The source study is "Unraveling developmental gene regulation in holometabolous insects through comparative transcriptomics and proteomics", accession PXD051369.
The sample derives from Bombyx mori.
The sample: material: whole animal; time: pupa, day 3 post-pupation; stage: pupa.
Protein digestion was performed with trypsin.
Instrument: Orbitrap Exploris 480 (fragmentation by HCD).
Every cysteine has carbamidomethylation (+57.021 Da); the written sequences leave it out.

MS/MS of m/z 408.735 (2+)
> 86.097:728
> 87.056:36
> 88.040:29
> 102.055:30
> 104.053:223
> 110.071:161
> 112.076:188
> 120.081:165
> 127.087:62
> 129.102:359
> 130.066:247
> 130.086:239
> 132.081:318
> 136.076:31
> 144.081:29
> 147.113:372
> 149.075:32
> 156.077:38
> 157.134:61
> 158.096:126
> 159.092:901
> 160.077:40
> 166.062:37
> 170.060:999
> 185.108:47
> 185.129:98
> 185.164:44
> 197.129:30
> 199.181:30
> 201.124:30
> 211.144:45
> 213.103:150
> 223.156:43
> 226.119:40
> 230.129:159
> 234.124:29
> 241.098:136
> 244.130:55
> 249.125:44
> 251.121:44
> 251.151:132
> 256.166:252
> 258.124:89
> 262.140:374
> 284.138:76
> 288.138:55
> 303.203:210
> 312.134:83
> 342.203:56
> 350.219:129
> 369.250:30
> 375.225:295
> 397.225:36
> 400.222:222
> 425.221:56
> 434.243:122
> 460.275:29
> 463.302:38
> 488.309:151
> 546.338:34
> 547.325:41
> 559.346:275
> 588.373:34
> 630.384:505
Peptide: WAALLDK
Conf.: 0.99
Modified residues: none | Molecular formula: C39H61N9O10 | Explained intensity: 54% | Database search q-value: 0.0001 | Species: Bombyx mori | Measured neutral mass: 815.455 Da
Peak assignments: 86.097: imm(L/I) | 88.040: imm(D) | 129.102: y1-H2O+ | 130.086: y1-NH3+ | 147.113: y1+ | 157.134: AL-CO internal | 159.092: imm(W) | 185.129: AL internal | 230.129: a2+ | 244.130: y2-H2O+ | 256.166: AAL internal | 258.124: b2+ | 262.140: y2+ | 342.203: LLD internal | 369.250: AALL internal | 375.225: y3+ | 400.222: p-NH3++ | 488.309: y4+ | 559.346: y5+ | 630.384: y6+